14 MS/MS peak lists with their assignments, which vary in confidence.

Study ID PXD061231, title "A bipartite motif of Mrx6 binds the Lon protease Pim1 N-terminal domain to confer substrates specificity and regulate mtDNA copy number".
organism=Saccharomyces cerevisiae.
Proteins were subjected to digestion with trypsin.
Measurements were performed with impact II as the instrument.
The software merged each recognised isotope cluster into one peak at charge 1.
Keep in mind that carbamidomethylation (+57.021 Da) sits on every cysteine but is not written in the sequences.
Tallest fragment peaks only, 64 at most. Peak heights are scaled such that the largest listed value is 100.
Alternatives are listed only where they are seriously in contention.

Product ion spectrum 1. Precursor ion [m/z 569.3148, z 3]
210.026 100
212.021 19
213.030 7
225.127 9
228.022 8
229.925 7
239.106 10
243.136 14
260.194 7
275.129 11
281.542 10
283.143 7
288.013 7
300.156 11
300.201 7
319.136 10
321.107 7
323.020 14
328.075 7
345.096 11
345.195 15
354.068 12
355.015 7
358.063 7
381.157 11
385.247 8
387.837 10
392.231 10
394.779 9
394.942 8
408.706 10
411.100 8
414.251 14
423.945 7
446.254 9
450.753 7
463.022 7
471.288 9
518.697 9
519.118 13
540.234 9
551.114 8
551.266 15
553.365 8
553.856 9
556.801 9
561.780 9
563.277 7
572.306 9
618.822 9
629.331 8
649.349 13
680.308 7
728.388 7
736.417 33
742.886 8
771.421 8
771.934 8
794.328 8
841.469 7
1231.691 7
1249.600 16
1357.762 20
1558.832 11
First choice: FSLQLLDRYYFLK
How sure: 90%
Chemical formula: C84H124N18O20; Precursor error: -0.8 ppm; Share of listed intensity explained: 9%; Source protein: Protein MNE1 (MNE1, P24720); Organism: Saccharomyces cerevisiae; Precursor neutral mass: 1704.923 Da; Order not fixed by the main ion series: L3-F11, L12-K13
Peak identities:
260.194 → y2
572.306 → b5-NH3
736.417 → y11(2+)
771.421 → b12-H2O(2+)
1558.832 → y12

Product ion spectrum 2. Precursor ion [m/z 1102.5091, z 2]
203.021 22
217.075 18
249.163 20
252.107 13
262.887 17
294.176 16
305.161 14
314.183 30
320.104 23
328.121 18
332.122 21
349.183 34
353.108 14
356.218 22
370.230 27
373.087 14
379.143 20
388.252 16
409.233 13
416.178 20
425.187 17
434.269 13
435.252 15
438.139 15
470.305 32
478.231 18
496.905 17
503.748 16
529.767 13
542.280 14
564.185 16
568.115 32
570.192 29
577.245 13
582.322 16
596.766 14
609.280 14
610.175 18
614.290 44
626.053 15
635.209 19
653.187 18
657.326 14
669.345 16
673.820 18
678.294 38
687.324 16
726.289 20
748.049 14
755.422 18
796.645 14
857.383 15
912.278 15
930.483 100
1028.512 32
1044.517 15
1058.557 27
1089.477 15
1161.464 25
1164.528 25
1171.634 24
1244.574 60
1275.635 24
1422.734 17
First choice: AFGM[+15.9949]DDYLSLLDDSEQQIK
How sure: 60%
Precursor neutral mass: 2203.004 Da
Peak identities:
388.252 → y3
635.209 → b6-H2O
1275.635 → y11

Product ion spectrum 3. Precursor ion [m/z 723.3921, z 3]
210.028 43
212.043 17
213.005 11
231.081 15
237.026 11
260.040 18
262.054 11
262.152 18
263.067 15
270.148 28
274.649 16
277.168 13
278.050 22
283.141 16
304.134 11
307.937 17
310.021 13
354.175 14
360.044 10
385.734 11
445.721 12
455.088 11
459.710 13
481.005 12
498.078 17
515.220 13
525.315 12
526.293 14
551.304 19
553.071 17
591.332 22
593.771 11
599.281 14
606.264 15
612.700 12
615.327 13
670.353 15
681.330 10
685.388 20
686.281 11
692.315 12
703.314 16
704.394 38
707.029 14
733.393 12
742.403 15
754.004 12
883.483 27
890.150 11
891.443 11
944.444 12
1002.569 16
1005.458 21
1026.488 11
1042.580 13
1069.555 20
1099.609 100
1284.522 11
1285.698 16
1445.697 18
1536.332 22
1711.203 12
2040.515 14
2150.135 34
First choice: TRIWGAPTWPANLVETISR
How sure: 90%
Chemical formula: C99H154N28O27; Precursor error: +0.3 ppm; Share of listed intensity explained: 30%; Source protein: Altered inheritance of mitochondria protein 6 (AIM6, Q07716); Organism: Saccharomyces cerevisiae; Precursor neutral mass: 2167.154 Da; Order not fixed by the main ion series: T1-A6, P7-T8, A11-L13, V14-I17, S18-R19
Peak identities:
262.152 → y2
270.148 → int. APT
283.141 → int. PAN
685.388 → b6
704.394 → y6
733.393 → y13-H2O(2+)
742.403 → y13(2+)
883.483 → b8
1002.569 → y9
1069.555 → b9
1099.609 → y10
1285.698 → y11

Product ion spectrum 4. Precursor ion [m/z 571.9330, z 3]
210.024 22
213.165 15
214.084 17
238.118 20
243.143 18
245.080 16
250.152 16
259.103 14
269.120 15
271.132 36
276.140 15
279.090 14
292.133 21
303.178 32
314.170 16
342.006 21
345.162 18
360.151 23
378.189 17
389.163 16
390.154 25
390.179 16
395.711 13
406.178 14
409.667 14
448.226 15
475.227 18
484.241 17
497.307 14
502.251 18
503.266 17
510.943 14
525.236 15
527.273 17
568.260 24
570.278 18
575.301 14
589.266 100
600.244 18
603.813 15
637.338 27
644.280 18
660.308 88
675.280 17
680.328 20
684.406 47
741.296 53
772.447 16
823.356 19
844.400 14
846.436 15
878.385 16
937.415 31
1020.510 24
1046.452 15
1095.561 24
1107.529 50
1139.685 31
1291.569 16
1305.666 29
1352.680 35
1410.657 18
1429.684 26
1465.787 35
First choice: SAETLFQNYANGDQR
How sure: 99%
Chemical formula: C72H108N22O27; Precursor error: +1.0 ppm; Share of listed intensity explained: 24%; Source protein: Membrane-anchored lipid-binding protein LAM1 (LAM1, P38851); Organism: Saccharomyces cerevisiae; Precursor neutral mass: 1712.777 Da; Order not fixed by the main ion series: S1-T4, F6-Q7, N8-Y9, G12-D13, Q14-R15
Peak identities:
238.118 → y4(2+)
303.178 → y2
389.163 → b4
390.179 → int. FQN
475.227 → y4
484.241 → b5-H2O
502.251 → b5
589.266 → y5
660.308 → y6
937.415 → y8

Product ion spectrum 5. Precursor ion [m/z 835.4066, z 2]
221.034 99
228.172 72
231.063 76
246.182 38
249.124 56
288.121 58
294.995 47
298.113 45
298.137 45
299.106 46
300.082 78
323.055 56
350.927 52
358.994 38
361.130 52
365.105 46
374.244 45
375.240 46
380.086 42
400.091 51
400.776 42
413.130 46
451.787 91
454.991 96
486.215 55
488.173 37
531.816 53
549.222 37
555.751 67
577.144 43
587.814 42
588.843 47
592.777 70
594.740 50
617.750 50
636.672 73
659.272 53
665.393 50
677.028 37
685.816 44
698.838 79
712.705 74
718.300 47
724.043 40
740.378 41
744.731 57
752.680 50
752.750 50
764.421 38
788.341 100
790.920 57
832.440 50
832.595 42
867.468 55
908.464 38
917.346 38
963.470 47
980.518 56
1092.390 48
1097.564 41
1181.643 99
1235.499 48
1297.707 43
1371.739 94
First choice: STADDSLNNSYKQVK
How sure: 90%
Chemical formula: C69H112N20O28; Precursor error: +1.9 ppm; Share of listed intensity explained: 9%; Source protein: Mitochondrial genome maintenance protein MGM101 (MGM101, P32787); Organism: Saccharomyces cerevisiae; Precursor neutral mass: 1668.799 Da; Order not fixed by the main ion series: S1-L7, N8-S10, Y11-K12, V14-K15
Peak identities:
228.172 → y2-H2O
246.182 → y2
374.244 → y3
665.393 → y5
963.470 → y8-NH3
980.518 → y8

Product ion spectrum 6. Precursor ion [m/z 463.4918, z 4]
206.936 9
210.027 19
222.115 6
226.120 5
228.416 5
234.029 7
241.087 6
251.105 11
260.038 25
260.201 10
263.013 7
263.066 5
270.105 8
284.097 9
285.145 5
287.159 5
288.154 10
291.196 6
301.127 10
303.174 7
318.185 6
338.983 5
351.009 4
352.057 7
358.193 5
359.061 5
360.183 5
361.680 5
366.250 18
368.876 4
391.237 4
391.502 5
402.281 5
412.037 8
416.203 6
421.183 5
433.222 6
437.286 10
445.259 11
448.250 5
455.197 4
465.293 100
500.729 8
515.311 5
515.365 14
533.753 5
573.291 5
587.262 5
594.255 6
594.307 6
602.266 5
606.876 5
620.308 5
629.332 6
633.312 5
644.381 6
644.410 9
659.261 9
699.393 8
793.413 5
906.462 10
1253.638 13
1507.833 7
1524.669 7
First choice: ALFEHYGPYEELKVR
How sure: 90%
Chemical formula: C87H127N21O24; Precursor error: +1.0 ppm; Share of listed intensity explained: 8%; Source protein: Peroxisomal hydratase-dehydrogenase-epimerase (FOX2, Q02207); Organism: Saccharomyces cerevisiae; Precursor neutral mass: 1849.938 Da; Order not fixed by the main ion series: A1-H5, Y6-E10, K13-R15
Peak identities:
402.281 → y3
515.365 → y4
644.410 → y5
1253.638 → y10

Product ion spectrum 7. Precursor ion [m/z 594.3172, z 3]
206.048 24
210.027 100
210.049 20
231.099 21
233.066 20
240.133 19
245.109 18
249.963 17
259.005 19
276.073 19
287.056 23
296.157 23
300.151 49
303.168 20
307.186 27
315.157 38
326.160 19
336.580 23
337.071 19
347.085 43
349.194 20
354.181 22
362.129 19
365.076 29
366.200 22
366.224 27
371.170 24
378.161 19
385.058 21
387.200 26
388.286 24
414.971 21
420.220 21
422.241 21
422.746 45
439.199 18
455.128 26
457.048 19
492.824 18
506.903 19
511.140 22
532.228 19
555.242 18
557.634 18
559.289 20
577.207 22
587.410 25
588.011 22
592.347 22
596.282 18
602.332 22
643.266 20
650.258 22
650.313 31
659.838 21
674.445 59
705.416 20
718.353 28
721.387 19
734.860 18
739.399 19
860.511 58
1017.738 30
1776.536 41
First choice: ELGDYTEIWSITLIK
How sure: 90%
Chemical formula: C83H129N17O26; Precursor error: +0.2 ppm; Share of listed intensity explained: 12%; Source protein: Acyl-coenzyme A oxidase (POX1, P13711); Organism: Saccharomyces cerevisiae; Precursor neutral mass: 1779.930 Da; Order not fixed by the main ion series: E1-G3, D4-I8, I11-K15
Peak identities:
300.151 → b3
587.410 → y5
674.445 → y6
860.511 → y7

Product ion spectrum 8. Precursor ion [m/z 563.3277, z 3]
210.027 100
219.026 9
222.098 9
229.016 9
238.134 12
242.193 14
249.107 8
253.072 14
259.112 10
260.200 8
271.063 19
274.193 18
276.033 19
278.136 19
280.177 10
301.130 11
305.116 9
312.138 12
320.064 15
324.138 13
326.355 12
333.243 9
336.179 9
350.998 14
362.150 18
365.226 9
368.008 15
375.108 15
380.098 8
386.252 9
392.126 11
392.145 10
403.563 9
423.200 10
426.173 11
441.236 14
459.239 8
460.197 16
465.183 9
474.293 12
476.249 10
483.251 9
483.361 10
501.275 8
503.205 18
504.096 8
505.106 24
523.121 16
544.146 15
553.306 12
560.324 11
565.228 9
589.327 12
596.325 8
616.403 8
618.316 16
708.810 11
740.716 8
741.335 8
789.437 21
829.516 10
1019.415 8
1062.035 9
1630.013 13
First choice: LIFEDLQVNLGSVLK
How sure: 90%
Chemical formula: C78H130N18O23; Precursor error: +3.3 ppm; Share of listed intensity explained: 5%; Source protein: MIOREX complex component 5 (MRX5, P47007); Organism: Saccharomyces cerevisiae; Precursor neutral mass: 1686.961 Da; Order not fixed by the main ion series: L1-D5, L6-Q7, V8-N9, L10-V13, L14-K15
Peak identities:
260.200 → y2
616.403 → y6
618.316 → b5
829.516 → y8

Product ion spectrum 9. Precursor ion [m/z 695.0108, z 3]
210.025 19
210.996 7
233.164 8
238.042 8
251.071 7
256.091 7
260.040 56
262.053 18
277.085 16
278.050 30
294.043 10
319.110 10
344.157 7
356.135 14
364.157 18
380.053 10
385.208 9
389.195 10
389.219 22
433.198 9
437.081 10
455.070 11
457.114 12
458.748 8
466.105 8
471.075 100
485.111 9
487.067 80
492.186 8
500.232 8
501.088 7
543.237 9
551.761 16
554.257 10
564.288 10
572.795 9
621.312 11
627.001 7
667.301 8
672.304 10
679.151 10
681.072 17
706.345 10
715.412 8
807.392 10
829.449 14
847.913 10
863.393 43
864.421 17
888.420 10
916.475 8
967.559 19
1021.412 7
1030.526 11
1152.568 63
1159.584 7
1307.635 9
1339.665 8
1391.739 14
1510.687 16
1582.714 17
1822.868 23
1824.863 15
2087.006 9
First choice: AGNTGVATSFFNSNNQNIVK
How sure: 90%
Chemical formula: C89H139N27O31; Precursor error: -1.2 ppm; Share of listed intensity explained: 10%; Source protein: ATP-dependent RNA helicase DBP1 (DBP1, P24784); Organism: Saccharomyces cerevisiae; Precursor neutral mass: 2082.011 Da; Order not fixed by the main ion series: A1-T4, G5-T8, S9-F11, N15-K20
Peak identities:
344.157 → b4
458.748 → y8(2+)
554.257 → b7-NH3
706.345 → y12(2+)
715.412 → y6
829.449 → y7
888.420 → b10-H2O
916.475 → y8
1030.526 → y9
1159.584 → y10-H2O
1307.635 → y11-NH3

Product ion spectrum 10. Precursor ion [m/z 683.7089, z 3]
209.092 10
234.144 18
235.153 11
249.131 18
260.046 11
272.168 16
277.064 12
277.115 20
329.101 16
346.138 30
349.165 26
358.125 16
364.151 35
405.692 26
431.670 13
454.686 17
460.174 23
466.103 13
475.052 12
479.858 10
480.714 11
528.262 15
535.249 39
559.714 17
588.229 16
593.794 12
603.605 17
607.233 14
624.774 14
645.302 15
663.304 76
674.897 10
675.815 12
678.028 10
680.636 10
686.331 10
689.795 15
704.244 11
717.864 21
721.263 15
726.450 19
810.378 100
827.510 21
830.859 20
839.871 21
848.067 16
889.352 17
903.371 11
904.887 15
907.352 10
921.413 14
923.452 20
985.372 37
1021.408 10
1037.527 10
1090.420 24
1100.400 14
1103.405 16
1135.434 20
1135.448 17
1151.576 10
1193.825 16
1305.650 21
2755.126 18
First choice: GKEMSQFLSTLTEIVLPR
How sure: 60%
Precursor neutral mass: 2048.105 Da
Peak identities:
272.168 → y2
678.028 → prec-NH3(3+)
717.864 → b13-H2O(2+)
726.450 → y6
827.510 → y7
1305.650 → b12-H2O

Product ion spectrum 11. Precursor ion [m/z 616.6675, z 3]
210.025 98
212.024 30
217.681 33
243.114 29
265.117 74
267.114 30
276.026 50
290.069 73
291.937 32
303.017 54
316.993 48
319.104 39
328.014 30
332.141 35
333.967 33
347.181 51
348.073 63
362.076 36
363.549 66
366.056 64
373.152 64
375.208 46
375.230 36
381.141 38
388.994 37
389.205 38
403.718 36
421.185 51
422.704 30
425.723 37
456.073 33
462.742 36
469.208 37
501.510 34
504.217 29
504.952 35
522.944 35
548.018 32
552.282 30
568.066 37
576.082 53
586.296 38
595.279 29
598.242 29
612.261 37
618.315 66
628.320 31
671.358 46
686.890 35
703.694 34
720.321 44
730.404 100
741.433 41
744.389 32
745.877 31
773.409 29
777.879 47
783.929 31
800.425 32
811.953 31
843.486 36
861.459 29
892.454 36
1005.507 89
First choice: TAIPHGEALDINQLLDK
How sure: 90%
Chemical formula: C81H134N22O27; Precursor error: +1.0 ppm; Share of listed intensity explained: 12%; Source protein: DNA polymerase gamma (MIP1, P15801); Organism: Saccharomyces cerevisiae; Precursor neutral mass: 1846.981 Da; Order not fixed by the main ion series: T1-A8, L9-D10, N12-L14, L15-K17
Peak identities:
375.230 → y3
389.205 → b8(2+)
730.404 → y6
773.409 → y14-NH3(2+)
843.486 → y7
1005.507 → b10

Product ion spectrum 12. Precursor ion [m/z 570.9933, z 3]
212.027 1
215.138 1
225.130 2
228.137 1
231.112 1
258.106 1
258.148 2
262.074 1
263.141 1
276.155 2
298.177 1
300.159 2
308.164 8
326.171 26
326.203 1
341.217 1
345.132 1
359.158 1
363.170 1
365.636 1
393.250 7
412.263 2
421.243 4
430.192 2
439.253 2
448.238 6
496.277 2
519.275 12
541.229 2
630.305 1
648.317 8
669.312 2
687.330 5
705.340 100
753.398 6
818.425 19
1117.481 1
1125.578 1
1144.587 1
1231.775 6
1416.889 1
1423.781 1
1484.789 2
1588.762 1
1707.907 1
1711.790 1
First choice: TLILIQNPDNLLSEK
How sure: 60%
Precursor neutral mass: 1709.958 Da
Peak identities:
215.138 → b2
258.148 → y2-H2O
276.155 → y2
818.425 → y7

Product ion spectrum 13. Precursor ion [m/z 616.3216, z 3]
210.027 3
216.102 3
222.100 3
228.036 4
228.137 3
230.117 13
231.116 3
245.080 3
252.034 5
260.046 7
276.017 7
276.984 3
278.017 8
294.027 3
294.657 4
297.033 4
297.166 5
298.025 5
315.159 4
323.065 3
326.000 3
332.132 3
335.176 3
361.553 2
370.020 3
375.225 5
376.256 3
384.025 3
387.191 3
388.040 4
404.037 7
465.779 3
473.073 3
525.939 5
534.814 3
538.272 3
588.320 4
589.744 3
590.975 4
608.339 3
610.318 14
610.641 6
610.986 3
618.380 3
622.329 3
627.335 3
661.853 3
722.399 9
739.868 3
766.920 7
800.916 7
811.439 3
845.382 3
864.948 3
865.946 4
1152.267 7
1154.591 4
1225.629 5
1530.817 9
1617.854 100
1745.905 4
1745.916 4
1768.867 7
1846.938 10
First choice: TQSSLDEGVRNITAVEK
How sure: 90%
Chemical formula: C76H131N23O30; Precursor error: -0.1 ppm; Share of listed intensity explained: 48%; Source protein: Succinate dehydrogenase [ubiquinone] flavoprotein subunit, mitochondrial (SDH1, Q00711); Organism: Saccharomyces cerevisiae; Precursor neutral mass: 1845.943 Da; Order not fixed by the main ion series: L5-D6, E7-V9, R10-A14, V15-K17
Peak identities:
228.137 → int. NI
230.117 → b2
245.080 → int. DE
375.225 → y3
465.779 → y8(2+)
534.814 → y10-H2O(2+)
608.339 → y11(2+)
610.318 → prec-H2O(3+)
610.641 → prec-NH3(3+)
722.399 → y13(2+)
800.916 → y15-NH3(2+)
864.948 → y16-NH3(2+)
1530.817 → y14
1617.854 → y15
1745.905 → y16

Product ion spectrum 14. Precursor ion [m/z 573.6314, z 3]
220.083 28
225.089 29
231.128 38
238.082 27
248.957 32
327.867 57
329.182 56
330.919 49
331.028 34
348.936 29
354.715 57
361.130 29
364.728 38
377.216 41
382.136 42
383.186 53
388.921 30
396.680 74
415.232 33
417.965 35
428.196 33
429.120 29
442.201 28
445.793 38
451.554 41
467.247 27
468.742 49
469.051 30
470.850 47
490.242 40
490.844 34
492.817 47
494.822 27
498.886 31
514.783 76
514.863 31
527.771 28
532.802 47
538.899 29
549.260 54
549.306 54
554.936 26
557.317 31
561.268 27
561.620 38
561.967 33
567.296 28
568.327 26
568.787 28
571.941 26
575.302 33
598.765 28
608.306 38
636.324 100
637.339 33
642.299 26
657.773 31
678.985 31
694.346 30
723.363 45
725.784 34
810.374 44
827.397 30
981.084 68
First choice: LGRPVANSNSSSSSSLR
How sure: 90%
Chemical formula: C68H119N25O27; Precursor error: +1.0 ppm; Share of listed intensity explained: 12%; Source protein: Factor arrest protein 10 (FAR10, Q06001); Organism: Saccharomyces cerevisiae; Precursor neutral mass: 1717.872 Da; Order not fixed by the main ion series: L1-N7, S8-S10, S13-R17
Peak identities:
354.715 → b7(2+)
490.242 → b10-NH3(2+)
549.306 → y5
636.324 → y6
723.363 → y7